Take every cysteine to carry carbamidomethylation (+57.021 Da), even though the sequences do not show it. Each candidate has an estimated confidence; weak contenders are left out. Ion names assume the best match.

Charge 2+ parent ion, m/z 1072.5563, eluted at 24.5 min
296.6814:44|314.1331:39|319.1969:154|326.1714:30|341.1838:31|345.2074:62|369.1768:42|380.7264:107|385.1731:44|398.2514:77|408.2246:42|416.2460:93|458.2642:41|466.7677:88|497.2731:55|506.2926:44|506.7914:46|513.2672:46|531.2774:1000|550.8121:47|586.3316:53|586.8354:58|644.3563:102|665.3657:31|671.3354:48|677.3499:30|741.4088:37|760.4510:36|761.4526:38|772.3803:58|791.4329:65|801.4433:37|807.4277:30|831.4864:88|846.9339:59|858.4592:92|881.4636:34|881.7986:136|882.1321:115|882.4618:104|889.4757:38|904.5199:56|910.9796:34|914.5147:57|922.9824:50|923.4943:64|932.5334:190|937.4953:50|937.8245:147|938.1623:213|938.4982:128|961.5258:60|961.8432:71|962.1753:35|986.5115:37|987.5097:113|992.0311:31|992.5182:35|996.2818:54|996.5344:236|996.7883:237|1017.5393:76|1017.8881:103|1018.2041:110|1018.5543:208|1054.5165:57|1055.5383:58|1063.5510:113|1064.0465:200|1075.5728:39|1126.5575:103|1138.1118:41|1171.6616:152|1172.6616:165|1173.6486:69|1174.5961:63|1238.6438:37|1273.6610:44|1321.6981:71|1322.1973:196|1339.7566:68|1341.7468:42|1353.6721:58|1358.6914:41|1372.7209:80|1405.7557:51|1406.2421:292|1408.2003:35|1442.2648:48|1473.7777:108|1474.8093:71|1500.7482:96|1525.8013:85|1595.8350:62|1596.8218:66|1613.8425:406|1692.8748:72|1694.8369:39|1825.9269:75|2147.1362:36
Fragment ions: 319.1969 = y3 +TAK | 531.2774 = y5 +PD | 644.3563 = y6 +I | 791.4329 = y7 +F | 904.5199 = y8 +L | 961.5258 = y9 +G | 1018.5543 = y10 +G | 1372.7209 = y11 +K[+226.0776] | 1473.7777 = y12 +T | 801.4433 = y13²⁺ +K | 858.4592 = y14²⁺ +N | 922.9824 = y15²⁺ +E | 987.5097 = y16²⁺ +E | 671.3354 = b6 | 772.3803 = b7 +T | 1126.5575 = b8 +K[+226.0776] | 1353.6721 = b11 +GGL | 677.3499 = b11²⁺ | 1500.7482 = b12 +F | 1613.8425 = b13 +I | 807.4277 = b13²⁺ | 1825.9269 = b15 +PD | 513.2672 = y5-H2O | 1595.8350 = b13-H2O | 1596.8218 = b13-NH3 | 1692.8748 = b14-H2O | 846.9339 = b14-H2O²⁺ | 1063.5510 = precursor-H2O²⁺ | 1064.0465 = precursor-NH3²⁺ | 314.1331 = internal PDT | 326.1714 = internal IPD | 385.1731 = internal PDTA
Ranking:
1. VAEENKTK[+226.0776]GGLFIPDTAK | 0.90
PTMs: biotinylation on K8
Molecular formula: C95H154N24O30S
Theoretical neutral mass: 2143.0983 Da
Precursor mass error: -0.1 ppm
Share of listed intensity explained: 42%
Bond coverage: 13 of 17
Protein's organism: Myxococcus xanthus
Residues the ladder does not order: V1-A2, P14-D15, T16-K18

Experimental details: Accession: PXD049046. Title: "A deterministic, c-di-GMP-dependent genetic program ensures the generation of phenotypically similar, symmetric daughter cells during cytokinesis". Source organism: Myxococcus xanthus. Conditions of this sample: material: cells; treatment: biotin 100 µM and cephalexin 35 µg/ml; time: 4 h; medium: 1% CTT liquid medium; extract: streptavidin enrichment of biotinylated proteins, on-bead tryptic digest. The protease used was trypsin. The spectra come from Orbitrap Exploris 480, and fragmentation was by HCD.